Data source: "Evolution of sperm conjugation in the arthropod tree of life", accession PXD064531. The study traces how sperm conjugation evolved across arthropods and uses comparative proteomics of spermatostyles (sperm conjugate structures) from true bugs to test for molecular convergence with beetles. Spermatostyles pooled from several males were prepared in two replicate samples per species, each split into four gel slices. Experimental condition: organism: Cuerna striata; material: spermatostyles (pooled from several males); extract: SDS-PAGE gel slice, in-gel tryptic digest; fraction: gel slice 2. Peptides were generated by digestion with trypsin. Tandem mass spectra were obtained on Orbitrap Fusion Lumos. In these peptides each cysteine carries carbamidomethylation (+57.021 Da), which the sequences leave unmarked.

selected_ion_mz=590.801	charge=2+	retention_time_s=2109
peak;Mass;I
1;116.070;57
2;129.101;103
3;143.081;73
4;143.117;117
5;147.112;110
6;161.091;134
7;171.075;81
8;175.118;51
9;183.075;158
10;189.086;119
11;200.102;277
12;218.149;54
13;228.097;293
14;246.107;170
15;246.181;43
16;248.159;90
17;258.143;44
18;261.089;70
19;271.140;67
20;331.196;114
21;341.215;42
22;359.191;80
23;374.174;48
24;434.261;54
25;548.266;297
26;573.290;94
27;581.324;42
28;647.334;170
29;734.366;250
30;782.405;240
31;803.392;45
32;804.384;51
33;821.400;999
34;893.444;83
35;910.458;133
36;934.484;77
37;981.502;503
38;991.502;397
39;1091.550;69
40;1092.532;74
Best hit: AQAQSNFSTVK
Assignment confidence: 99%
Formula: C50H81N15O18
Calculated monoisotopic mass: 1179.5884 Da
Intensity explained: 33%
Cleavages seen: 7 of 10
Protein match: B30.2/SPRY domain-containing protein (g.28155, A0A1B6ES13)
Residues: 114-124
Measured neutral mass: 1179.587 Da
Fragment annotation:
ion	m/z
y1-H2O	129.101
y1	147.112
b2-NH3	183.075
b2	200.102
y2	246.181
b3	271.140
y4	434.261
y5	581.324
y7	782.405
y8-NH3	893.444
y8	910.458
y9	981.502
y10-H2O	1091.550
y10-NH3	1092.532
Probable co-eluting peptide: STGISSVGNETK, charge 2, m/z 590.30; its peaks: b2 189.086, b3 246.107, y2 248.159, b4 359.191, y5 548.266, y6 647.334, y7 734.366, b9 803.392, y8 821.400, y9 934.484, y10 991.502